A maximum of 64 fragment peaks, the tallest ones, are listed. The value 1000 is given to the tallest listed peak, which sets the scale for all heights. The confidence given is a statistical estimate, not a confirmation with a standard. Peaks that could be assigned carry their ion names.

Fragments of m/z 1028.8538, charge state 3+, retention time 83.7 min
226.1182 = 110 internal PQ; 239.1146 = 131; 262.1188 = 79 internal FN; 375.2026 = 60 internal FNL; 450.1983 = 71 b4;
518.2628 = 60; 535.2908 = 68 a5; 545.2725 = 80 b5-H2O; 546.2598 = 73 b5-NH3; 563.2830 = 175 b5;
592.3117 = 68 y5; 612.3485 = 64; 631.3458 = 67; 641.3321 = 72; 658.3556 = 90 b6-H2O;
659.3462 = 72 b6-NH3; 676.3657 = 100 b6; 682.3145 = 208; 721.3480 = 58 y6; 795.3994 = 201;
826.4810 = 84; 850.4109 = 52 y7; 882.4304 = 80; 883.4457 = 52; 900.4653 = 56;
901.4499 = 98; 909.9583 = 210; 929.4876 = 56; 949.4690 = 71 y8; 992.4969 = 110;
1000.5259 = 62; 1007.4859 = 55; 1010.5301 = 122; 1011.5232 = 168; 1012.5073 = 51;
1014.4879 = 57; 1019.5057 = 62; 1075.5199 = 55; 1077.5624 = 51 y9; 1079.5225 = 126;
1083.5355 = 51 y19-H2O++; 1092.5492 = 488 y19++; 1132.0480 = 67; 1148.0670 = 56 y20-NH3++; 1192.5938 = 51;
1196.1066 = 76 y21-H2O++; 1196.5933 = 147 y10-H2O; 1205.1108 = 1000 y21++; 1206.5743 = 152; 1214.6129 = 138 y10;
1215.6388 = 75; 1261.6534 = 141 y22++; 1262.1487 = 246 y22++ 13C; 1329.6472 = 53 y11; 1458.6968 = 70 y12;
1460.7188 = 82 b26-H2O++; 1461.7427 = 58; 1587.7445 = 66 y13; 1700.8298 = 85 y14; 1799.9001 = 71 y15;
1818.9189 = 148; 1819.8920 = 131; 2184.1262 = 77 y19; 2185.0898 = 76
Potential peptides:
#1 TSFNLLPQPSSIVLEEDHKVEESC(+71.04)AIK [very strong]
Formula: C135H218N34O46S
Calculated monoisotopic mass: 3083.5485 Da
Matched intensity: 57%
Backbone bonds with an ion: 15 of 26
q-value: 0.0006
From protein: Zinc finger CCHC domain-containing protein 8 (ZCCHC8, Q6NZY4)
Protein positions: 134-160
Protein's organism: Homo sapiens
Neutral mass: 3083.540 Da
Stretches of unproven order: T1-N4, P7-Q8, P9-I12, S23-K27

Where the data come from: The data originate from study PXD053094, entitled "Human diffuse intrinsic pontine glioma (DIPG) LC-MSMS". Organism: Homo sapiens. Sample details: material: anti-Flag immunoprecipitate from whole-cell lysate; extract: Flag affinity pull-down, SDS-PAGE gel bands. Enzymatic digestion was performed using trypsin. The measurements used Q Exactive HF as the mass spectrometer and HCD for fragmentation.